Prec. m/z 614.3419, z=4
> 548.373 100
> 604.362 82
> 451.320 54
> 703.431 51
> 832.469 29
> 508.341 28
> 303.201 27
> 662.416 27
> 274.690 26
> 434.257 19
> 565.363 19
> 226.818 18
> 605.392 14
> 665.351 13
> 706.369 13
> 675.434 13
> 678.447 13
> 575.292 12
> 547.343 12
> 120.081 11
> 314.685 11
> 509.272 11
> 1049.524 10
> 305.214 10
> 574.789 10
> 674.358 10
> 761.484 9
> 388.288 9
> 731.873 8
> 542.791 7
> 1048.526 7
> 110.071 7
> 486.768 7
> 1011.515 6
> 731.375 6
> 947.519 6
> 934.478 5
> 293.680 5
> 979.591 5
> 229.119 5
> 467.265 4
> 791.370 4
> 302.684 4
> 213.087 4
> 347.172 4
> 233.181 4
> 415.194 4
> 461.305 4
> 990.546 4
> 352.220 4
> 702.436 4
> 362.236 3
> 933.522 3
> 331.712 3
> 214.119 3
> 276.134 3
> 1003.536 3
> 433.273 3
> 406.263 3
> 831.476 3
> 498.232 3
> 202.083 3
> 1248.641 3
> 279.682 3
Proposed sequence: [TMTpro]-EIGVETGGSNVQFAVNPK[TMTpro]
Confidence: confident, 99%
Other contenders: -
Mods: a TMTpro tag on the N-terminus and a TMTpro tag on K18; Formula: C96[13C]14H178N24[15N]4O34; Error: -1.1 ppm; Matched intensity: 59%; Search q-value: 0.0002; Precursor neutral mass: 2453.338 Da; Stretches of unproven order: G8-N10, V11-Q12, F13-A14
Matched peaks: y1 +K[TMTpro] at 451.320 | y2 +P at 548.373 | y2++ at 274.690 | y3 +N at 662.416 | y3++ at 331.712 | y4 +V at 761.484 | y6 +FA at 979.591 | b1 +[TMTpro]-E at 434.257 | b2 +I at 547.343 | b3 +G at 604.362 | b4 +V at 703.431 | b5 +E at 832.469 | b6 +T at 933.522 | b7 +G at 990.546 | b10 +GSN at 1248.641 | a1 at 406.263 | a4 at 675.434 | internal SN at 202.083 | internal NV at 214.119 | internal VE at 229.119 | internal QF at 276.134 | internal QFA at 347.172 | F immonium at 120.081 | cleaved tag at 305.214

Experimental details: Proteins were subjected to digestion with trypsin. Instrument = Orbitrap Fusion Lumos.